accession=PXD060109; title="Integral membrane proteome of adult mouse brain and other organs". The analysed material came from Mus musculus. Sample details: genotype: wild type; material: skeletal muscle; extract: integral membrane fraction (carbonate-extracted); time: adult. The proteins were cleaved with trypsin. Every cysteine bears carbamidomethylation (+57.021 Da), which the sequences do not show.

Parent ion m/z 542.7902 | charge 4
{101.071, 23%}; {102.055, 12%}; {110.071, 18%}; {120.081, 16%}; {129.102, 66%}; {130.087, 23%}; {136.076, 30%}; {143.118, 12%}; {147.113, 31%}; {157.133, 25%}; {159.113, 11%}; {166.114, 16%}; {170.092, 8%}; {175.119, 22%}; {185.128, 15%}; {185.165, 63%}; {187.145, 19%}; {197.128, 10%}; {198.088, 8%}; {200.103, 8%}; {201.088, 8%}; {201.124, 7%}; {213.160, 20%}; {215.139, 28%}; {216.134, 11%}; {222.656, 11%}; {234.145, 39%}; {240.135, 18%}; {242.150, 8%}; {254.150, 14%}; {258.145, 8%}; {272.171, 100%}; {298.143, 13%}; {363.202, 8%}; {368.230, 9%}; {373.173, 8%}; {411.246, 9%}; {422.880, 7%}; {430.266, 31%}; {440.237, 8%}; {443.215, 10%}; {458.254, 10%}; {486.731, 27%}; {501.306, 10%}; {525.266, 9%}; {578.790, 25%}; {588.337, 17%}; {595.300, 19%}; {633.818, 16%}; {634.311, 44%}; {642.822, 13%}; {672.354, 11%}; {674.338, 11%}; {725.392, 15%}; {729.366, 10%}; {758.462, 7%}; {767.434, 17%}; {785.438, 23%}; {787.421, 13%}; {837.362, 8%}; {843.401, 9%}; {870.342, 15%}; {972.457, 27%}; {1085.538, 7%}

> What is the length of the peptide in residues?
Number of residues: 20.

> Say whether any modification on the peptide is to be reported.
No, there is none to report.

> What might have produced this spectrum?
#1 VIEKDISVQAISCHSAPVSK (99%)

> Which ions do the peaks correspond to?
101.071 (Imm-Q) | 102.055 (Imm-E) | 110.071 (Imm-H) | 129.102 (y1-H2O) | 130.087 (y1-NH3) | 147.113 (y1) | 157.133 (int(AI-CO)) | 185.128 (int(AI)) | 185.165 (a2) | 197.128 (int(PV)) | 200.103 (int(QA)) | 201.124 (int(IS)) | 213.160 (b2) | 216.134 (y2-H2O) | 234.145 (y2) | 240.135 (int(EK-H2O)) | 242.150 (y5-H2O++) | 258.145 (int(EK)) | 363.202 (y7++) | 373.173 (int(EKD)) | 430.266 (y4) | 443.215 (y8++) | 486.731 (y9++) | 501.306 (y5) | 578.790 (y11++) | 588.337 (y6) | 633.818 (y12-H2O++) | 634.311 (y12-NH3++) | 642.822 (y12++) | 725.392 (y7) | 767.434 (b7-H2O) | 785.438 (b7) | 972.457 (y9) | 1085.538 (y10)